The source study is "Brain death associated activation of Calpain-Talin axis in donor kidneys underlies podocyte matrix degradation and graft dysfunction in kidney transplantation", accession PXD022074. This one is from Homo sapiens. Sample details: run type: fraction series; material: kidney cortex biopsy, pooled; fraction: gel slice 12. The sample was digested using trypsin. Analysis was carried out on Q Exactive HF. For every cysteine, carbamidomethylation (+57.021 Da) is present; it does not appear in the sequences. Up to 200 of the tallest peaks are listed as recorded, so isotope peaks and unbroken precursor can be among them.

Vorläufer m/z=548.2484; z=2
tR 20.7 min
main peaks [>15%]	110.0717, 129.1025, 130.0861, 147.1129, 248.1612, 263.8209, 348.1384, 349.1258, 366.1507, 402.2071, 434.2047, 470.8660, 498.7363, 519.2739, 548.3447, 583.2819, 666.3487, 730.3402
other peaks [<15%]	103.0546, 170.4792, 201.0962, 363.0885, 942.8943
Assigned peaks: 110.0717 (imm H) | 129.1025 (y1-H2O) | 130.0861 (y1-NH3) | 147.1129 (y1) | 201.0962 (a2) | 248.1612 (y2) | 348.1384 (b3-H2O) | 349.1258 (b3-NH3) | 366.1507 (b3) | 402.2071 (y7-CH4SO++) | 434.2047 (y7++) | 519.2739 (y5-CH4SO) | 583.2819 (y5) | 666.3487 (y6-CH4SO) | 730.3402 (y6)
Peptide: NNHFSTM(ox)TK
Reliability: 99%
Chemical formula: C45H70N14O16S
Precursor error: +0.7 ppm
Matched intensity: 80%
Neutral mass: 1094.482 Da